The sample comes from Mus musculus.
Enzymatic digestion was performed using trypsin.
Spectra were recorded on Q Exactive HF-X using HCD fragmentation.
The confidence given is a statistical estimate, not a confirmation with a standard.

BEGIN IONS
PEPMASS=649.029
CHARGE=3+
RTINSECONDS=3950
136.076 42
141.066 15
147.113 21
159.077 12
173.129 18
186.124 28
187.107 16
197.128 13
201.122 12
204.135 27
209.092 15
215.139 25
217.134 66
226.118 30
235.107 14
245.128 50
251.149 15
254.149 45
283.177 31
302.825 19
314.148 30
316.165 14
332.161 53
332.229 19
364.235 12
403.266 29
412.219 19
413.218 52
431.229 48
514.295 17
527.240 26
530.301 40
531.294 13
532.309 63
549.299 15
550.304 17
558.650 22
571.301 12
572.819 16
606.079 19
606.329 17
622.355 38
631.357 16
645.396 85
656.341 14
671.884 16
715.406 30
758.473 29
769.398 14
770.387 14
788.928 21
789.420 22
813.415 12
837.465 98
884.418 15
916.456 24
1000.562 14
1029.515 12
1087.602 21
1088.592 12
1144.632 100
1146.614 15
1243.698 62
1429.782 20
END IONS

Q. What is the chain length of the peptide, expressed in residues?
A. The peptide is 19 residues long.

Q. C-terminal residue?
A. K, that is, lysine.

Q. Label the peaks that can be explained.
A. y11 at 1144.632 | y16 2+ at 837.465 | y6 at 645.396 | int(PF-CO) at 217.134 | y5 at 532.309 | y12 at 1243.698 | int(PFS) at 332.161 | int(PF) at 245.128 | int(PFSV) at 431.229 | b3-H2O at 254.149 | y12 2+ at 622.355 | int(PFS-H2O) at 314.148 | y14 2+ at 715.406 | y4 at 403.266 | y7 at 758.473 | y2-H2O at 186.124 | y2 at 204.135 | y1 at 147.113 | y15 2+ at 788.928 | y10 at 1087.602 | y14 at 1429.782 | y3 at 332.229 | int(SI-CO) at 173.129 | y5-H2O at 514.295 | y11 2+ at 572.819 | y2-NH3 at 187.107 | y13 2+ at 671.884 | b2-H2O at 141.066 | y9 at 1000.562 | int(FS) at 235.107 | b2 at 159.077 | int(SI) at 201.122

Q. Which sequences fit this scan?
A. ASIPFSVVGSNQLIEAKGK
Probability: 0.99

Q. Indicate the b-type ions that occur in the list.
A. b2.